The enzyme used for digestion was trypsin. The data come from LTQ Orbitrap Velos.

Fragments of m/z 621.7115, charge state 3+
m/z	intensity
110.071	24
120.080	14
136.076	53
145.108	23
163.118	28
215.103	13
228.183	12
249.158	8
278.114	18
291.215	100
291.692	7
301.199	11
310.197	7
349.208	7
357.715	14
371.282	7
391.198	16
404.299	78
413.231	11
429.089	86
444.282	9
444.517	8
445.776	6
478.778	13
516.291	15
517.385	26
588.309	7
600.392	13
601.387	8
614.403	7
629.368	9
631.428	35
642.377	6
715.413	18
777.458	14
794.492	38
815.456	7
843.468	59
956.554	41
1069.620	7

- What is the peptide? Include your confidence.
  (+42.01)-ATLK(+144.10)DQLIYNLLK(+144.10) (99%)

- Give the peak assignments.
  {"291.215": "y1", "404.299": "y2", "843.468": "b6", "136.076": "imm. Y", "956.554": "b7", "794.492": "y5", "631.428": "y4", "517.385": "y3", "278.114": "internal-YN", "715.413": "b5", "391.198": "internal-IYN", "516.291": "internal-K(+144.10)DQ", "777.458": "y5-NH3", "478.778": "b7++", "215.103": "b2", "413.231": "b6-H2O++", "614.403": "y4-NH3", "291.692": "b4-H2O++", "349.208": "b5-H2O++", "445.776": "y6-NH3++"}

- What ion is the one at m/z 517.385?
  m/z 517.385: y3, the last 3 residues (LLK), charge 1+.

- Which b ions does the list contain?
  b2, b5, b6 and b7.

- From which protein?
  L-lactate dehydrogenase A chain (LDHA, P00338), residues 2 to 14.

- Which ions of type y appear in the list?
  y1, y2, y3, y4 and y5.